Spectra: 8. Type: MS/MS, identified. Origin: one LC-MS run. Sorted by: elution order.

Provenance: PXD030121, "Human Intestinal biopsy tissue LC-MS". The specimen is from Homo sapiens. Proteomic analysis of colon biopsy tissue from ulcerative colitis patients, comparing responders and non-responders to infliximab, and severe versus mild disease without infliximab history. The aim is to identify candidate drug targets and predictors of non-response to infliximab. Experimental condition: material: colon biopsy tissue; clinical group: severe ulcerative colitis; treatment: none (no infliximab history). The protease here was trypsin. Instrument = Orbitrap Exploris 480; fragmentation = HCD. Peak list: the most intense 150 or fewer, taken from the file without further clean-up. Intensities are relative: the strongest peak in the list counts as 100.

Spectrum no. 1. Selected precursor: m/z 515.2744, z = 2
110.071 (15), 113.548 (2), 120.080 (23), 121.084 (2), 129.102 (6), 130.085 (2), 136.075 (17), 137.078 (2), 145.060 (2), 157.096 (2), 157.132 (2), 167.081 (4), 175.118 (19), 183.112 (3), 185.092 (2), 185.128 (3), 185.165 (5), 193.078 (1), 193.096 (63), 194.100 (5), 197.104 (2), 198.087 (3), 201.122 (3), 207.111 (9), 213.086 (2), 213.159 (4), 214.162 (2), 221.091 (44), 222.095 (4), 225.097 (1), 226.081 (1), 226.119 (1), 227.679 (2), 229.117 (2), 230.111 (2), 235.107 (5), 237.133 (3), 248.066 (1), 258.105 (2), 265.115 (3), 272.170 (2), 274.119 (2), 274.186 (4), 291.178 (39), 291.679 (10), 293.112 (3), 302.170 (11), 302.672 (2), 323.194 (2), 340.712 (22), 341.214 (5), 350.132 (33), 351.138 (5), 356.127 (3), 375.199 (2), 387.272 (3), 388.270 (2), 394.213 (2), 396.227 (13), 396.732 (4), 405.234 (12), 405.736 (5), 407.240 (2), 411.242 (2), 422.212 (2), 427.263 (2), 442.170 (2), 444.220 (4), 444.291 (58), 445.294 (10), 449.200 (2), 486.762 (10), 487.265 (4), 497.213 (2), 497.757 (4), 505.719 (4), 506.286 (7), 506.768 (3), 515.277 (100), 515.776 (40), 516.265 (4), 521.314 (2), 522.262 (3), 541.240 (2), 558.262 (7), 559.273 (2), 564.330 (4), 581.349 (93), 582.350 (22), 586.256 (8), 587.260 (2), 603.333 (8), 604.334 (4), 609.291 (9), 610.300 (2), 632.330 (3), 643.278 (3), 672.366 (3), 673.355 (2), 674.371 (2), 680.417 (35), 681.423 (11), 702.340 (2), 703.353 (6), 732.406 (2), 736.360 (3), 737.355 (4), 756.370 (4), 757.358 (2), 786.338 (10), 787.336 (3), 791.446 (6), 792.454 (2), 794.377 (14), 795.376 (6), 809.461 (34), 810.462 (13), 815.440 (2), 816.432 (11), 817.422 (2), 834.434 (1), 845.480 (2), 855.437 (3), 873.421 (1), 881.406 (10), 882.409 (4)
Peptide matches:
1. GYEVHGIVR - 0.99
Fragment matches:
* 110.071 = imm H
* 136.075 = imm Y
* 137.078 = imm Y M+1
* 175.118 = y1+
* 185.165 = int IV-CO
* 193.096 = a2+
* 194.100 = a2+ M+1
* 201.122 = int EV-CO
* 213.159 = int IV
* 221.091 = b2+
* 222.095 = b2+ M+1
* 229.117 = int EV
* 237.133 = int VH
* 265.115 = int YE-CO
* 274.186 = y2+
* 291.178 = y5++
* 291.679 = y5++ M+1
* 293.112 = int YE
* 340.712 = y6++
* 341.214 = y6++ M+1
* 350.132 = b3+
* 351.138 = b3+ M+1
* 387.272 = y3+
* 396.227 = y7-H2O++
* 396.732 = y7-H2O++ M+1
* 405.234 = y7++
* 405.736 = y7++ M+1
* 407.240 = int VHGI
* 427.263 = y4-NH3+
* 444.291 = y4+
* 445.294 = y4+ M+1
* 449.200 = b4+
* 486.762 = y8++
* 487.265 = y8++ M+1
* 515.277 = prec++
* 515.776 = prec++ M+1
* 558.262 = a5+
* 581.349 = y5+
* 582.350 = y5+ M+1
* 586.256 = b5+
* 587.260 = b5+ M+1
* 643.278 = b6+
* 680.417 = y6+
* 681.423 = y6+ M+1
* 756.370 = b7+
* 791.446 = y7-H2O+
* 792.454 = y7-H2O+ M+1
* 809.461 = y7+
* 810.462 = y7+ M+1
* 855.437 = b8+

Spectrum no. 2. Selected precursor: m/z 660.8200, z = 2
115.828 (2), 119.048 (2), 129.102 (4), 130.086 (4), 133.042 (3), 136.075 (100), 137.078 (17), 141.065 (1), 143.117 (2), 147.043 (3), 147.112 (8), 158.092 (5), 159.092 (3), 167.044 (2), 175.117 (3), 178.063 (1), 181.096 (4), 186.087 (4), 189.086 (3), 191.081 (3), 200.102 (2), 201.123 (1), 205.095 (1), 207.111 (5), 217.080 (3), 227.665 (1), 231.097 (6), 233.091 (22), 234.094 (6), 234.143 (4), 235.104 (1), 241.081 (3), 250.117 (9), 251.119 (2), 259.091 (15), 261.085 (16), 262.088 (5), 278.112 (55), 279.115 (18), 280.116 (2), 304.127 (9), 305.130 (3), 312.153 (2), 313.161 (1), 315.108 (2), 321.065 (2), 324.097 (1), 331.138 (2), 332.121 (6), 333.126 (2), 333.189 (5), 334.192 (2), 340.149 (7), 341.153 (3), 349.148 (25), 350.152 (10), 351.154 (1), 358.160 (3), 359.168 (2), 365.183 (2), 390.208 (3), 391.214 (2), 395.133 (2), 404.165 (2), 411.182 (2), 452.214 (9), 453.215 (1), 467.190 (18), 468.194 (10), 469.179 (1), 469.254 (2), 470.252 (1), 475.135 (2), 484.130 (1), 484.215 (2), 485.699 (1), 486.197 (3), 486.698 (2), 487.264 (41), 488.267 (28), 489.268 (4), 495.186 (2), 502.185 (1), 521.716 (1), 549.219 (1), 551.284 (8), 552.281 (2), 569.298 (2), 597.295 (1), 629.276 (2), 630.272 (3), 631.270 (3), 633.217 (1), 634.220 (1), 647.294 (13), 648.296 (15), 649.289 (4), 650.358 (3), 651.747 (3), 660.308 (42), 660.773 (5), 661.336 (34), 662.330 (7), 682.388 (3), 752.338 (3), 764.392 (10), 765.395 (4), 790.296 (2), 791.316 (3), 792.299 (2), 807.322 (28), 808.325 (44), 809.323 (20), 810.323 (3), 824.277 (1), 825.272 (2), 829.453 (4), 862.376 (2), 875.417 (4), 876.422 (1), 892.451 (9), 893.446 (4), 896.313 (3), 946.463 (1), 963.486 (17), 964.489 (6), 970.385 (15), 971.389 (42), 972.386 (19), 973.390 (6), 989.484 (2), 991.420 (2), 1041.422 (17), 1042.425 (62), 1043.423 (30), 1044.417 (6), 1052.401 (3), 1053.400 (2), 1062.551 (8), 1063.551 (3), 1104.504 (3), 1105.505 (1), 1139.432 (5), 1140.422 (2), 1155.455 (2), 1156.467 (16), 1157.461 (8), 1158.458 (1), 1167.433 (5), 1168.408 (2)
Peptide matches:
1. EEVAQNVVSMSK - 0.90
Fragment matches:
* 129.102 = y1-H2O+
* 130.086 = y1-NH3+
* 147.112 = y1+
* 231.097 = a2+
* 234.143 = y2+
* 241.081 = b2-H2O+
* 259.091 = b2+
* 340.149 = b3-H2O+
* 341.153 = b3-H2O+ M+1
* 358.160 = b3+
* 365.183 = y3+
* 411.182 = b4-H2O+
* 452.214 = y4+
* 453.215 = y4+ M+1
* 551.284 = y5+
* 764.392 = y7+
* 765.395 = y7+ M+1
* 875.417 = y8-NH3+
* 876.422 = y8-NH3+ M+1
* 892.451 = y8+
* 893.446 = y8+ M+1
* 946.463 = y9-NH3+
* 963.486 = y9+
* 964.489 = y9+ M+1
* 1062.551 = y10+
* 1063.551 = y10+ M+1

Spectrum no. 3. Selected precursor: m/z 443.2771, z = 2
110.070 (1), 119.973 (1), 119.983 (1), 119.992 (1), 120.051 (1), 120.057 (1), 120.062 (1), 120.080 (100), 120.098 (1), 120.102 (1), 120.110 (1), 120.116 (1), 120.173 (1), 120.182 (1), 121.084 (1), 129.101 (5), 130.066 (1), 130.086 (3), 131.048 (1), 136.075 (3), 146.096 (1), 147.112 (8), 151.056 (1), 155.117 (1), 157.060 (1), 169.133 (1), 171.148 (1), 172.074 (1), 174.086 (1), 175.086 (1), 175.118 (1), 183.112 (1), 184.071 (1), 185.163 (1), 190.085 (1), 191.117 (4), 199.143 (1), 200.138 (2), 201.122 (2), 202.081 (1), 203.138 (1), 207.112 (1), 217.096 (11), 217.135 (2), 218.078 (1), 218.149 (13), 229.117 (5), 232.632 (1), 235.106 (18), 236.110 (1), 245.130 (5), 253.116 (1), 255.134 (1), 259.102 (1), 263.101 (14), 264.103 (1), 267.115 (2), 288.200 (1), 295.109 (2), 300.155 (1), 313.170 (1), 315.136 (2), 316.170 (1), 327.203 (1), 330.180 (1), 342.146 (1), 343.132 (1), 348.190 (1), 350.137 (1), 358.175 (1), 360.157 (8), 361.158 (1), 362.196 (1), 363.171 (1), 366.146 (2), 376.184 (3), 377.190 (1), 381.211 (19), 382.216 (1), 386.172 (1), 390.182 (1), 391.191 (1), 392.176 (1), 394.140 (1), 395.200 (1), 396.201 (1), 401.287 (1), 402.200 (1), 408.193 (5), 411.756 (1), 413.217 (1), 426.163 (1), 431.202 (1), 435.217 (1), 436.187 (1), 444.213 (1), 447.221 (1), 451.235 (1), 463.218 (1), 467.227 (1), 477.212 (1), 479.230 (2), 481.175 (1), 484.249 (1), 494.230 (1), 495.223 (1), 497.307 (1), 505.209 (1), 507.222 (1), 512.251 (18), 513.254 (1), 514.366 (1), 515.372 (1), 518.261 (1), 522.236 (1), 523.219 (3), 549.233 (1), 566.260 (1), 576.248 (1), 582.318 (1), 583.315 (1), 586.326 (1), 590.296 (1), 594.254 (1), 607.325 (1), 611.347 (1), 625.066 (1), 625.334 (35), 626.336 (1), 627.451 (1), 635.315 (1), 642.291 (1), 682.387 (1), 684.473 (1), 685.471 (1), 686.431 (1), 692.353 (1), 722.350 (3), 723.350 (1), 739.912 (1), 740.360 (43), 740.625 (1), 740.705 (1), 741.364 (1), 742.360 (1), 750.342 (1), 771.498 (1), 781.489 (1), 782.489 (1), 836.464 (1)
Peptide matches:
1. NSGIIILR - 0.90
Fragment matches:
* 174.086 = a2+
* 175.118 = y1+
* 184.071 = b2-H2O+
* 202.081 = b2+
* 259.102 = b3+
* 288.200 = y2+
* 401.287 = y3+
* 514.366 = y4+
* 515.372 = y4+ M+1
* 627.451 = y5+
* 684.473 = y6+
* 685.471 = y6+ M+1
* 771.498 = y7+

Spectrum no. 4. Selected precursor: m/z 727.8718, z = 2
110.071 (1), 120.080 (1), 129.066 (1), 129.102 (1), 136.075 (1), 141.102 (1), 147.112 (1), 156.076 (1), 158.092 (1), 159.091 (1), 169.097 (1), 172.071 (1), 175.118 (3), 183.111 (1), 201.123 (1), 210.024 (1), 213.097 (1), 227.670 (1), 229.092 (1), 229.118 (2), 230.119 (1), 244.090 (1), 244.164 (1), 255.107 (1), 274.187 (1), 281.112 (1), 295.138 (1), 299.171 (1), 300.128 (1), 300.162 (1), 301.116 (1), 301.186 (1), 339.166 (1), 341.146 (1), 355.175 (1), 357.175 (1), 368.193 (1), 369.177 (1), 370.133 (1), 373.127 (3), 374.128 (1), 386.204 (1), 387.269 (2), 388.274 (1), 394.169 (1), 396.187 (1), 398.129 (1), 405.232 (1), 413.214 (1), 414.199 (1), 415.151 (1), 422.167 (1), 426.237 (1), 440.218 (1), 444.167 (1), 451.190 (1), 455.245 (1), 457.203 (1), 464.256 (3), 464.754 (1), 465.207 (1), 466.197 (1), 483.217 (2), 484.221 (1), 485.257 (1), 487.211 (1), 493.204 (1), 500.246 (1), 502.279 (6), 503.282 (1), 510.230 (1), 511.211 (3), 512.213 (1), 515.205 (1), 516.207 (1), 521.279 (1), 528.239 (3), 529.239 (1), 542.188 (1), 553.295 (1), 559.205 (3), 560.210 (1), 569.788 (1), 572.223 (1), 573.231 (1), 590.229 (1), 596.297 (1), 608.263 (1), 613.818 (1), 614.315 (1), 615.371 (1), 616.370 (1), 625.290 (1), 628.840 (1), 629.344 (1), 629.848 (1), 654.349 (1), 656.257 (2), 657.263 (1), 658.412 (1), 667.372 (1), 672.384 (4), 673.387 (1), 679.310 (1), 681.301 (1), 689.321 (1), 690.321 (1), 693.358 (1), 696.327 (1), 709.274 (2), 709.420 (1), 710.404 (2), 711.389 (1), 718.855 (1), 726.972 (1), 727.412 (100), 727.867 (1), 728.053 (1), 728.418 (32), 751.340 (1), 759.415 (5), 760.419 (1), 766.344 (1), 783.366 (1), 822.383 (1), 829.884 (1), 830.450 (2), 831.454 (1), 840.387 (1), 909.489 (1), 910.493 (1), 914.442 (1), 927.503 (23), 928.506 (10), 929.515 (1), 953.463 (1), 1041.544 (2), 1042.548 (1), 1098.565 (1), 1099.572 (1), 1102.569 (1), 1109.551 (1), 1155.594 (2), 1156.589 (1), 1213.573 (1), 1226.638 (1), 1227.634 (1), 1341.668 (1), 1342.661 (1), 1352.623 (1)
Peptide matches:
1. LDAGGNPASGLPMVR - 0.99
Fragment matches:
* 129.066 = int AG
* 141.102 = int PA-CO
* 158.092 = y1-NH3+
* 169.097 = int PA
* 172.071 = int GN
* 175.118 = y1+
* 201.123 = a2+
* 229.092 = int GGN
* 229.118 = b2+
* 230.119 = b2+ M+1
* 244.090 = int DAG
* 274.187 = y2+
* 300.128 = int AGGN
* 339.166 = b4-H2O+
* 357.175 = b4+
* 386.204 = a5+
* 396.187 = b5-H2O+
* 405.232 = y3+
* 414.199 = b5+
* 426.237 = int PASGL
* 455.245 = y9-H2O++
* 464.256 = y9++
* 464.754 = y9++ M+1
* 485.257 = y4-NH3+
* 500.246 = a6+
* 502.279 = y4+
* 503.282 = y4+ M+1
* 510.230 = b6-H2O+
* 511.211 = b6-NH3+
* 512.213 = b6-NH3+ M+1
* 521.279 = y10++
* 528.239 = b6+
* 529.239 = b6+ M+1
* 569.788 = y12-NH3++
* 608.263 = b7-NH3+
* 613.818 = y13++
* 614.315 = y13++ M+1
* 615.371 = y5+
* 616.370 = y5+ M+1
* 625.290 = b7+
* 672.384 = y6+
* 673.387 = y6+ M+1
* 679.310 = b8-NH3+
* 696.327 = b8+
* 727.867 = prec++
* 759.415 = y7+
* 760.419 = y7+ M+1
* 766.344 = b9-NH3+
* 783.366 = b9+
* 830.450 = y8+
* 831.454 = y8+ M+1
* 840.387 = b10+
* 909.489 = y9-H2O+
* 910.493 = y9-H2O+ M+1
* 927.503 = y9+
* 928.506 = y9+ M+1
* 929.515 = y9+ M+2
* 953.463 = b11+
* 1041.544 = y10+
* 1042.548 = y10+ M+1
* 1098.565 = y11+
* 1099.572 = y11+ M+1
* 1155.594 = y12+
* 1156.589 = y12+ M+1
* 1226.638 = y13+
* 1227.634 = y13+ M+1
* 1341.668 = y14+
* 1342.661 = y14+ M+1

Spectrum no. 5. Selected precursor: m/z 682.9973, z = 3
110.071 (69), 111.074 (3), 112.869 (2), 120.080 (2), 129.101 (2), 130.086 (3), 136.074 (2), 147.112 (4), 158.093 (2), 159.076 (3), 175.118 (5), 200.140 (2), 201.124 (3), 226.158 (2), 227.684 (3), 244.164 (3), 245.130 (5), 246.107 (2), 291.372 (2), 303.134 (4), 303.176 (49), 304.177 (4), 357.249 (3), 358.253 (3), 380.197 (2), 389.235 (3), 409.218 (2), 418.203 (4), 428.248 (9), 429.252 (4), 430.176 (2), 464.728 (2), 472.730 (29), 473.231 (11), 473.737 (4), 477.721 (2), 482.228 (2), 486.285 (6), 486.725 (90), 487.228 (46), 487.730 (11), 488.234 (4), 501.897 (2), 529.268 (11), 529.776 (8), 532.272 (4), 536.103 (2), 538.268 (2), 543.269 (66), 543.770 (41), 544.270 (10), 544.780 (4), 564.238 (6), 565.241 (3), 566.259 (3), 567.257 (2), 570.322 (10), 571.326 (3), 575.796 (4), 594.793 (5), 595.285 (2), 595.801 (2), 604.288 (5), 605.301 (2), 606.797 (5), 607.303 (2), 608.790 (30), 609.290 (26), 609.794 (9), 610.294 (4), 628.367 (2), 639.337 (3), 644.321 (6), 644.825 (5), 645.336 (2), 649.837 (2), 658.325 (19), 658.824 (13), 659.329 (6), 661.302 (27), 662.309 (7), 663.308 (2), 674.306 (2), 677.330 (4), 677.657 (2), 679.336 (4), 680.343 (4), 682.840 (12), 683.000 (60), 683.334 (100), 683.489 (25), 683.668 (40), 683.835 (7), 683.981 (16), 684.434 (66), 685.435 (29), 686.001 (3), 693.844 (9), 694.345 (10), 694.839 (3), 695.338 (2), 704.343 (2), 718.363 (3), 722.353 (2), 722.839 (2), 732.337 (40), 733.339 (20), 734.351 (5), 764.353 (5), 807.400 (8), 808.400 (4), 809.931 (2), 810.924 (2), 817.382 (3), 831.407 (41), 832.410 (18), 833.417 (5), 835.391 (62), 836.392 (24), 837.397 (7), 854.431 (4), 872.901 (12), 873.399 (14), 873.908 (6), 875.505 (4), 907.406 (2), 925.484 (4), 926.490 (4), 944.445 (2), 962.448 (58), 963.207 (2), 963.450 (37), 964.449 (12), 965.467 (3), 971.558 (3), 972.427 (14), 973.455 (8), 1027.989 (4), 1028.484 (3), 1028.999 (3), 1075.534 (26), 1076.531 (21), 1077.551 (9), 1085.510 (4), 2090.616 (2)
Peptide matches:
1. YREDLSAHLMVAGWDQR - 0.99
Fragment matches:
* 110.071 = imm H
* 111.074 = imm H M+1
* 136.074 = imm Y
* 158.093 = y1-NH3+
* 159.076 = int SA
* 175.118 = y1+
* 201.124 = int LS
* 245.130 = int LM
* 303.176 = y2+
* 304.177 = y2+ M+1
* 409.218 = int LSAH
* 418.203 = y3+
* 477.721 = b8-H2O++
* 486.725 = b8++
* 487.228 = b8++ M+1
* 487.730 = b8++ M+2
* 488.234 = b8++ M+3
* 529.268 = y9-H2O++
* 538.268 = y9++
* 543.269 = b9++
* 543.770 = b9++ M+1
* 544.270 = b9++ M+2
* 564.238 = b4+
* 565.241 = b4+ M+1
* 604.288 = y4+
* 606.797 = y10++
* 607.303 = y10++ M+1
* 608.790 = b10++
* 609.290 = b10++ M+1
* 609.794 = b10++ M+2
* 610.294 = b10++ M+3
* 658.325 = b11++
* 658.824 = b11++ M+1
* 659.329 = b11++ M+2
* 661.302 = y5+
* 662.309 = y5+ M+1
* 663.308 = y5+ M+2
* 677.330 = b5+
* 683.000 = prec+++
* 683.334 = prec+++ M+1
* 683.668 = prec+++ M+2
* 693.844 = b12++
* 694.345 = b12++ M+1
* 722.353 = b13++
* 732.337 = y6+
* 733.339 = y6+ M+1
* 764.353 = b6+
* 807.400 = a7+
* 808.400 = a7+ M+1
* 817.382 = b7-H2O+
* 831.407 = y7+
* 832.410 = y7+ M+1
* 833.417 = y7+ M+2
* 835.391 = b7+
* 836.392 = b7+ M+1
* 837.397 = b7+ M+2
* 872.901 = b15++
* 873.399 = b15++ M+1
* 873.908 = b15++ M+2
* 944.445 = y8-H2O+
* 962.448 = y8+
* 963.450 = y8+ M+1
* 964.449 = y8+ M+2
* 1075.534 = y9+
* 1076.531 = y9+ M+1

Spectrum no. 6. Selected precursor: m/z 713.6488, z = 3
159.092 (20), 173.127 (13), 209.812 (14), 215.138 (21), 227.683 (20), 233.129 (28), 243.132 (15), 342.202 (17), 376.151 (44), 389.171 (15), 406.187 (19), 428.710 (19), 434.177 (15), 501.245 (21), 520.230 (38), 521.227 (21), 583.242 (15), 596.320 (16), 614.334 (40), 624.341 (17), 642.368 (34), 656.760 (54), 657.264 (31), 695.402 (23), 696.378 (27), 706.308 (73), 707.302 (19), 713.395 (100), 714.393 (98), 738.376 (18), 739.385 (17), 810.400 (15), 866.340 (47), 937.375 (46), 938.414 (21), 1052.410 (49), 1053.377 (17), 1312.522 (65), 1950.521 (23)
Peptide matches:
1. EANTLNLAPYDAC[Carbamidomethyl]WNAC[Carbamidomethyl]R - 0.90
Fragment matches:
* 159.092 = imm W
* 215.138 = int TL
* 376.151 = int PYD
* 406.187 = y3+
* 520.230 = y4+
* 656.760 = y10++
* 657.264 = y10++ M+1
* 706.308 = y5+
* 738.376 = b7-H2O+
* 810.400 = b8-NH3+
* 866.340 = y6+
* 937.375 = y7+
* 1052.410 = y8+
* 1312.522 = y10+

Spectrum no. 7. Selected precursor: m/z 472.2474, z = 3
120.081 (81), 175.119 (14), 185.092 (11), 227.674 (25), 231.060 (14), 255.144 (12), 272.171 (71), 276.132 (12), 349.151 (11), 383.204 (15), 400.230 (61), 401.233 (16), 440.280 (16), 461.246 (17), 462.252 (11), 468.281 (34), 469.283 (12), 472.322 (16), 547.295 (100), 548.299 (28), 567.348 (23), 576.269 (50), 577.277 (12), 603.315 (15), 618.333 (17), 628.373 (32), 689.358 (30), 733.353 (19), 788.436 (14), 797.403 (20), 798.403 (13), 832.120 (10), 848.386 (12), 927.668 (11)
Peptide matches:
1. SPLGLVDDAFQPR - 0.99
Fragment matches:
* 120.081 = imm F
* 175.119 = y1+
* 185.092 = b2+
* 231.060 = int DD
* 255.144 = y2-NH3+
* 272.171 = y2+
* 276.132 = int FQ
* 383.204 = y3-NH3+
* 400.230 = y3+
* 401.233 = y3+ M+1
* 468.281 = b5+
* 469.283 = b5+ M+1
* 547.295 = y4+
* 548.299 = y4+ M+1
* 567.348 = b6+
* 618.333 = y5+
* 733.353 = y6+
* 797.403 = b8+
* 798.403 = b8+ M+1
* 848.386 = y7+

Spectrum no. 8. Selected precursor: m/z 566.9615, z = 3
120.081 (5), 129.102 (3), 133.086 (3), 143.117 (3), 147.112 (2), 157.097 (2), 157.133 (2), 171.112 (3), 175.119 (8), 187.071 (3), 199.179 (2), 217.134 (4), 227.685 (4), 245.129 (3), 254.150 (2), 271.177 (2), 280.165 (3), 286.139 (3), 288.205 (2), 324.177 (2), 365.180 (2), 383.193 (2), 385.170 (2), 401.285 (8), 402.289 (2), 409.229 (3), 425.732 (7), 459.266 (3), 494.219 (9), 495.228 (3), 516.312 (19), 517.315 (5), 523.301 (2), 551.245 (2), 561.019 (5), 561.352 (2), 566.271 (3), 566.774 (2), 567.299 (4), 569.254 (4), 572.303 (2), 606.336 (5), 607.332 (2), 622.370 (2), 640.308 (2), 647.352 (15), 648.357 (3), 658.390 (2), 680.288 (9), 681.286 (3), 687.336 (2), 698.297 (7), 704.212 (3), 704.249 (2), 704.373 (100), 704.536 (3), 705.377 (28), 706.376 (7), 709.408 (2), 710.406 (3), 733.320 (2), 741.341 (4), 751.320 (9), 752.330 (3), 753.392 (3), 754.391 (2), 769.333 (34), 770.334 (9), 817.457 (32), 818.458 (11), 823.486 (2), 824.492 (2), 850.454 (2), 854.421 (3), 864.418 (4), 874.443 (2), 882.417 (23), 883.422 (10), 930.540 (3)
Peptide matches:
1. EPVGEGEALLGMDLLR - 0.99
Fragment matches:
* 129.102 = int VG-CO
* 143.117 = int LG-CO
* 157.097 = int VG
* 171.112 = int LG
* 175.119 = y1+
* 187.071 = int GE
* 254.150 = int PVG
* 271.177 = y2-NH3+
* 286.139 = int VGE
* 288.205 = y2+
* 324.177 = y5++
* 365.180 = b4-H2O+
* 383.193 = b4+
* 401.285 = y3+
* 402.289 = y3+ M+1
* 409.229 = y7++
* 494.219 = b5-H2O+
* 516.312 = y4+
* 517.315 = y4+ M+1
* 551.245 = b6-H2O+
* 569.254 = b6+
* 647.352 = y5+
* 648.357 = y5+ M+1
* 680.288 = b7-H2O+
* 681.286 = b7-H2O+ M+1
* 698.297 = b7+
* 704.373 = y6+
* 705.377 = y6+ M+1
* 706.376 = y6+ M+2
* 741.341 = a8+
* 751.320 = b8-H2O+
* 769.333 = b8+
* 770.334 = b8+ M+1
* 817.457 = y7+
* 818.458 = y7+ M+1
* 854.421 = a9+
* 882.417 = b9+
* 883.422 = b9+ M+1
* 930.540 = y8+